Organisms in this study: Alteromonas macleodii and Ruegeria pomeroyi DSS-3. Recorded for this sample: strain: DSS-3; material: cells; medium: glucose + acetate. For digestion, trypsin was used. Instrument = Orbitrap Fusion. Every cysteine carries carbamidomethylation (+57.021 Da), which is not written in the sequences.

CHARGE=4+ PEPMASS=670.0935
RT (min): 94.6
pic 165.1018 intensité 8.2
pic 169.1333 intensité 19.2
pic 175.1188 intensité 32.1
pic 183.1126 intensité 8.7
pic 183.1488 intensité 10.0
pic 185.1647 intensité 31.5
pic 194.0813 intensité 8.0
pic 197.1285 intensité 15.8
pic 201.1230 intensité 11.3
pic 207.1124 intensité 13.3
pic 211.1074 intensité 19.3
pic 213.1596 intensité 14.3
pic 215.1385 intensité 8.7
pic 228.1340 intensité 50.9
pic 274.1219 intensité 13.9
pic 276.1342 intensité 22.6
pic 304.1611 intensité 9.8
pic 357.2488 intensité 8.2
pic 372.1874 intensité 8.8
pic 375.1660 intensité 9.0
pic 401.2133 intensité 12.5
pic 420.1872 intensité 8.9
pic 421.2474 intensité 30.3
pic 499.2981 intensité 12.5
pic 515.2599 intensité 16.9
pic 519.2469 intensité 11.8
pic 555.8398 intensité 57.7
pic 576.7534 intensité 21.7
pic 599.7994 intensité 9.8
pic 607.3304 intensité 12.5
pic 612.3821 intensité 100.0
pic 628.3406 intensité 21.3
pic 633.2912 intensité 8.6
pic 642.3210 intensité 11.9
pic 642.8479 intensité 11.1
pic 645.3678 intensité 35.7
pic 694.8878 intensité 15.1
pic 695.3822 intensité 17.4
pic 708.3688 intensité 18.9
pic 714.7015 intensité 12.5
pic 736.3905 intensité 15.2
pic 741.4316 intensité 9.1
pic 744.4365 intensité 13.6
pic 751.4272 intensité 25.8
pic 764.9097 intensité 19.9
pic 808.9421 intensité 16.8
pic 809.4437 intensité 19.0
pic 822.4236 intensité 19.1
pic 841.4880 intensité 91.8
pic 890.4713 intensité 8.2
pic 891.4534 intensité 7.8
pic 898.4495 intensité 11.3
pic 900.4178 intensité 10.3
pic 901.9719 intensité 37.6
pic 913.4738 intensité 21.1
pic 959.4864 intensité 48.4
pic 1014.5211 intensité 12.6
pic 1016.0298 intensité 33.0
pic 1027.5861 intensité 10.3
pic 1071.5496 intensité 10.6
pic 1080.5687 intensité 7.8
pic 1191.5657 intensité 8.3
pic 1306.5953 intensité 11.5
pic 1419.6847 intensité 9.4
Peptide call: VQGSFQLDGEDIYDKRVDPVQLR, probability 99%
Modifications: none; Formula: C117H185N33O39; Monoisotopic mass: 2676.3507 Da; Precursor mass error: -2.2 ppm; Explained intensity: 40%; Protein: Phosphate import ATP-binding protein PstB (pstB, Q5LS19); Position in protein: 75-97; Protein's organism: Ruegeria pomeroyi; Residues the ladder does not order: V1-Q2, G3-S4, F5-Q6, G9-E10, Y13-D14, K15-D18, P19-L22
Ions assigned: 175.1188 = y(1) +R | 612.3821 = y(5) | 555.8398 = y(9)^2+ | 694.8878 = y(11)^2+ +YD | 751.4272 = y(12)^2+ +I | 808.9421 = y(13)^2+ +D | 901.9719 = y(15)^2+ +GE | 959.4864 = y(16)^2+ +D | 1016.0298 = y(17)^2+ +L | 228.1340 = b(2) +VQ | 372.1874 = b(4) +GS | 809.4437 = y(7)-17 | 1071.5496 = y(18)-17^2+ | 211.1074 = b(2)-17 | 420.1872 = int(QGSF) | 499.2981 = int(DKRV)